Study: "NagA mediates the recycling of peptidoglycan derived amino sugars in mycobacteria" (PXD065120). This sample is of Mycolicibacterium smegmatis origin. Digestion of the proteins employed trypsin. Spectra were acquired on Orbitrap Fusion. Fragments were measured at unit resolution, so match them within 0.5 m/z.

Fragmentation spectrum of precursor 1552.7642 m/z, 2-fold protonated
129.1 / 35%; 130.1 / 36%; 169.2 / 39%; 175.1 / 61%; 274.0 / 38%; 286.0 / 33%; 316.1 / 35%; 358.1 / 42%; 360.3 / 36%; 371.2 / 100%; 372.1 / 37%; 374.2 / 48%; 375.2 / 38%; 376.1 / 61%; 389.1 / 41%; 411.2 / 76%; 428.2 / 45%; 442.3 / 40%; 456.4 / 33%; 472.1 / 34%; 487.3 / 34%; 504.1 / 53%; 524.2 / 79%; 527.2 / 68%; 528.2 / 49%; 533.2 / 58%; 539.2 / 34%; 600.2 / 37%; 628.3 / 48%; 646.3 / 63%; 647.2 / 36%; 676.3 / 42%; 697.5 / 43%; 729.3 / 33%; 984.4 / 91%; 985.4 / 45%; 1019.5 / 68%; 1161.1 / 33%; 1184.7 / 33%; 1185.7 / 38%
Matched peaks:
* 175.1 = y1 +R
* 274.0 = y2 +V
* 371.2 = y3 +P
* 527.2 = y5 +GV
* 697.5 = y7 +GI
* 984.4 = y10 +GTE
* 1184.7 = y12 +SL
* 646.3 = b7
* 985.4 = y10+i
Top hit: AADTGDDWTPTGFPVEFLSLGTEGIGVPVR
Est. probability: 90%
Modified residues: none
Theoretical neutral mass: 3103.5138 Da
Error: +0.0 ppm
Matched intensity: 29%
Cleavages seen: 8 of 29
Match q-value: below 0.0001
Observed mass: 3103.514 Da
Order not fixed by the main ion series: A1-D7, W8-L18, S19-L20, G21-E23, G24-I25, G26-V27